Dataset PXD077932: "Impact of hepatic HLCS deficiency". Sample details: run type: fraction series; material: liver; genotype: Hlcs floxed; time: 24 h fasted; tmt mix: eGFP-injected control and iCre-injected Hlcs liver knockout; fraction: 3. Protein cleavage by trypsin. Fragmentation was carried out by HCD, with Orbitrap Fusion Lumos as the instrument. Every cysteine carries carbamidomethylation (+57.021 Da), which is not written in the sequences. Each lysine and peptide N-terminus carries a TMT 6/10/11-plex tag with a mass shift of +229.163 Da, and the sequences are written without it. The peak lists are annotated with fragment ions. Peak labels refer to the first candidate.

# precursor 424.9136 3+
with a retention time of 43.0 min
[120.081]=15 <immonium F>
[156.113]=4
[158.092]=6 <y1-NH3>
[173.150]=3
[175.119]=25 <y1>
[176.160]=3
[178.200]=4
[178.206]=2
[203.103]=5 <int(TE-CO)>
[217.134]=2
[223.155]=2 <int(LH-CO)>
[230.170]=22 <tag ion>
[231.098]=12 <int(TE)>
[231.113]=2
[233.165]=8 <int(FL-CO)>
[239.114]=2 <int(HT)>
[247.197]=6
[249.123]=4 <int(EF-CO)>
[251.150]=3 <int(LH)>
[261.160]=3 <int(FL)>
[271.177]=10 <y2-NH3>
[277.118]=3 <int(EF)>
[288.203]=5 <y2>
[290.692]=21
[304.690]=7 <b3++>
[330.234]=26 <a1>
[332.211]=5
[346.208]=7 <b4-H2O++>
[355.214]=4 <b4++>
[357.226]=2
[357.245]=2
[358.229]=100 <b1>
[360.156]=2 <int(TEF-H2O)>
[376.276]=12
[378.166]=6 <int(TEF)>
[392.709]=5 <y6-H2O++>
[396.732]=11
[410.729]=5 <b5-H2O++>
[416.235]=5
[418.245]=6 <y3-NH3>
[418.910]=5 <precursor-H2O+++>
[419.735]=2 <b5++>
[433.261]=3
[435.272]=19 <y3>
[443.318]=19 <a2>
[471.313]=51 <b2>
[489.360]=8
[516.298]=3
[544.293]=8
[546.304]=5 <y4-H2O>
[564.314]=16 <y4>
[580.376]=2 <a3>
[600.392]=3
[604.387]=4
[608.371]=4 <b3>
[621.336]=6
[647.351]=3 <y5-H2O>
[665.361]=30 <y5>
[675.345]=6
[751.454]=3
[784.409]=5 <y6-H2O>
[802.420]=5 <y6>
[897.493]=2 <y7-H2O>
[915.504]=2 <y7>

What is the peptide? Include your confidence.
QLHTEFLR (confidence 99%)

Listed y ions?
y1, y2, y3, y4, y5, y6 and y7.